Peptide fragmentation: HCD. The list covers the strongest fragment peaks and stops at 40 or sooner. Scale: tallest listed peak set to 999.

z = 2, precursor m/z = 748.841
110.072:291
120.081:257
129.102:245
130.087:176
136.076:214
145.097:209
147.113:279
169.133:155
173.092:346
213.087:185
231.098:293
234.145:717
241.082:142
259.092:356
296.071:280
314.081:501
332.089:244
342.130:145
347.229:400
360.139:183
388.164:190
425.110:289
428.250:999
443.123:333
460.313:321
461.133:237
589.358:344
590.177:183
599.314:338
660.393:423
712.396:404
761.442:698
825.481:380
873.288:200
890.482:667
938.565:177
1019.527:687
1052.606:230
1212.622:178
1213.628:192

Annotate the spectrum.
y1 +K at 147.113, y2 +S at 234.145, y3 +L at 347.229, y4 +L at 460.313, y5 +E at 589.358, y6 +A at 660.393, y7 +T at 761.442, y8 +E at 890.482, y9 +E at 1019.527, y1-18 at 129.102, y1-17 at 130.087, int. TEE-18 at 342.130, int. TEE at 360.139

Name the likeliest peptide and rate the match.
C[Carbamidomethyl]STEEETAELLSK
Certainty: almost certain, 99%

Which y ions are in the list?
y1, y2, y3, y4, y5, y6, y7, y8 and y9.